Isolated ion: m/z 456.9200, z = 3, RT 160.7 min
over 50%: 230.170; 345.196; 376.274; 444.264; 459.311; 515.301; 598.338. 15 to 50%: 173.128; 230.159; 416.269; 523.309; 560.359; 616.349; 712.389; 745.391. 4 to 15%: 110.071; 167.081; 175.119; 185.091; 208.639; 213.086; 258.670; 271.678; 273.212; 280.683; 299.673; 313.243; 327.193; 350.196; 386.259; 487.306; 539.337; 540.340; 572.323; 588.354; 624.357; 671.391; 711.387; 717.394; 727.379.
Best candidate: [TMT6plex]-DVATETM[Oxidation]K[TMT6plex] - near certain, 99%
Elemental formula: C52[13C]8H103N11[15N]2O20S
Calculated monoisotopic mass: 1367.7372 Da
Precursor mass error: +0.7 ppm
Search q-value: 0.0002
Organism: Chlamydomonas reinhardtii
Measured neutral mass: 1367.738 Da
Residues the ladder does not order: none
Assigned peaks: 376.274 -> y1 | 523.309 -> y2 | 624.357 -> y3 | 345.196 -> b1 | 444.264 -> b2 | 515.301 -> b3 | 616.349 -> b4 | 745.391 -> b5 | 459.311 -> y2-64 | 560.359 -> y3-64 | 598.338 -> b4-18 | 727.379 -> b5-18 | 416.269 -> a2 | 487.306 -> a3 | 588.354 -> a4 | 717.394 -> a5 | 230.170 -> whole tag

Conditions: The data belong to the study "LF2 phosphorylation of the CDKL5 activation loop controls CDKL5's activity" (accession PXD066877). Biological source: Chlamydomonas reinhardtii. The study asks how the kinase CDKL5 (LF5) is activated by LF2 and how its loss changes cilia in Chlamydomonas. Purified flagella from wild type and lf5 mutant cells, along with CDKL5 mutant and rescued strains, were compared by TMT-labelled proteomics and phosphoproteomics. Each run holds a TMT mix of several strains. Sample details: method: TMT 6-plex, Q Exactive Plus. Digestion: trypsin. Fragmented using HCD.